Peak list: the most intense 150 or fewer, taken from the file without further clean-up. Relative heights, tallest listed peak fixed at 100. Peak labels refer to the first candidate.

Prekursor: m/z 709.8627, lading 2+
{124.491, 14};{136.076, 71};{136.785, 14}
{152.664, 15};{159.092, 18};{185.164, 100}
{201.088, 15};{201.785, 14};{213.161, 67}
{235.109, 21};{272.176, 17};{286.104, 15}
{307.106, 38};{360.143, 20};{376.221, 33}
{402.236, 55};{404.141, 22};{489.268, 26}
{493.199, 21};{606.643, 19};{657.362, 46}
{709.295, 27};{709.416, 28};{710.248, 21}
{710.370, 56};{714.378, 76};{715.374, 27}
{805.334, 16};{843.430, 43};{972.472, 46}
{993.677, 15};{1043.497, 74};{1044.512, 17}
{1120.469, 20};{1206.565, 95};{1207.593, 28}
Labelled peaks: {"185.164": "a2", "1206.565": "y12", "714.378": "y8", "1043.497": "y11", "136.076": "imm. Y", "213.161": "b2", "402.236": "y4", "972.472": "y10", "657.362": "y7", "843.430": "y9", "376.221": "b3", "489.268": "y5", "493.199": "int YAEE", "235.109": "int YA", "201.088": "int AE"}
Peptide call: VIYAEEGPASPTGK
Estimated probability: 0.99
Modified residues: none | Chemical formula: C63H99N15O22 | Mass error: +1.4 ppm | Backbone bonds with an ion: 8 of 13 | From protein: Endonuclease (AO090011000825, Q2TZJ8) | Taxon: Aspergillus oryzae | Neutral mass: 1417.711 Da

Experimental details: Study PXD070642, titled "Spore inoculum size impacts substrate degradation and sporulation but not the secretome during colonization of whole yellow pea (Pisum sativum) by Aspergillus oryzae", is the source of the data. The study covers Lathyrus oleraceus and Aspergillus oryzae RIB40. Experimental condition: material: aqueous extract of colonized pea; time: 7 days; medium: whole yellow pea (solid-state fermentation). Proteins were subjected to digestion with trypsin. Acquisition was done on Orbitrap Exploris 480.